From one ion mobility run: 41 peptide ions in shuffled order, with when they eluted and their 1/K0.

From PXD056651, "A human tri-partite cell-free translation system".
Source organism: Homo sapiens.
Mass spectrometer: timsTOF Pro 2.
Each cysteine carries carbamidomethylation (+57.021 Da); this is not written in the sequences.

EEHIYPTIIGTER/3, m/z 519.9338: 57.4 min, 1/K0 0.779
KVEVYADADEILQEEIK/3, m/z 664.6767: 79.6 min, 1/K0 0.893
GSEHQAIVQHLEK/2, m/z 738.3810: 20.3 min, 1/K0 1.016
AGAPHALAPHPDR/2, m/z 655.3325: 15.3 min, 1/K0 0.942
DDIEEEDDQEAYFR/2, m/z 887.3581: 54.7 min, 1/K0 1.047
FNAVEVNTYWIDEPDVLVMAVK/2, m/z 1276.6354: 104.7 min, 1/K0 1.352
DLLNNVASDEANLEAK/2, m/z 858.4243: 73.5 min, 1/K0 1.122
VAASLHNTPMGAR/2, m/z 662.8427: 26.8 min, 1/K0 0.967
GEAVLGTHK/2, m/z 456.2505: 12.2 min, 1/K0 0.804
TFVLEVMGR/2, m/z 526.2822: 76.9 min, 1/K0 0.837
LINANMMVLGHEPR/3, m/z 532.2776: 64.7 min, 1/K0 0.854
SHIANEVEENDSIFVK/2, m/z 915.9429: 54.0 min, 1/K0 1.107
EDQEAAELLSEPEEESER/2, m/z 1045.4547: 60.5 min, 1/K0 1.146
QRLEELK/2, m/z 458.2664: 15.7 min, 1/K0 0.810
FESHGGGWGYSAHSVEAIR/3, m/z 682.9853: 46.7 min, 1/K0 0.932
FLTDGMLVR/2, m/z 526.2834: 72.9 min, 1/K0 0.856
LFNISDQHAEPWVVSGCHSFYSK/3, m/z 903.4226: 76.9 min, 1/K0 1.016
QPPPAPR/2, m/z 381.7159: 13.1 min, 1/K0 0.726
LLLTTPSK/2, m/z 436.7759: 44.6 min, 1/K0 0.792
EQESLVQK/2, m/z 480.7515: 16.7 min, 1/K0 0.817
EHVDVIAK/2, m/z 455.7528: 18.4 min, 1/K0 0.819
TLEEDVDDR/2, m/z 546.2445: 24.5 min, 1/K0 0.865
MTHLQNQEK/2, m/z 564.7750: 9.0 min, 1/K0 0.879
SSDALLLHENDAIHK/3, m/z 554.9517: 40.4 min, 1/K0 0.805
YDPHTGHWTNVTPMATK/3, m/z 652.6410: 43.4 min, 1/K0 0.864
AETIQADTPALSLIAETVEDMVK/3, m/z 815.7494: 105.9 min, 1/K0 1.061
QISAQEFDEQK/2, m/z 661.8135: 35.6 min, 1/K0 0.951
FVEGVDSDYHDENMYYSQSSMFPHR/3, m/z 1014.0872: 67.2 min, 1/K0 1.053
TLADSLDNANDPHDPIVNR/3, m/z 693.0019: 55.5 min, 1/K0 0.860
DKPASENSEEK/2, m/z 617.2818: 7.1 min, 1/K0 0.871
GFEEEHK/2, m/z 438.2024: 9.1 min, 1/K0 0.757
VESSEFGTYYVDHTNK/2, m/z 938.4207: 45.9 min, 1/K0 1.123
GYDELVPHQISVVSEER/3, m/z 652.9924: 70.1 min, 1/K0 0.858
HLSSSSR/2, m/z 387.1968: 1.5 min, 1/K0 0.738
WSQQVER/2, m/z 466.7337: 18.4 min, 1/K0 0.779
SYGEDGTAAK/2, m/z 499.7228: 10.2 min, 1/K0 0.821
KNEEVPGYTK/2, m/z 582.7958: 15.6 min, 1/K0 0.877
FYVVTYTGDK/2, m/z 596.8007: 56.2 min, 1/K0 0.903
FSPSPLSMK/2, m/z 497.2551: 53.2 min, 1/K0 0.820
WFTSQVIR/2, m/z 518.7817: 62.6 min, 1/K0 0.834
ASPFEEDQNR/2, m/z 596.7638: 23.8 min, 1/K0 0.880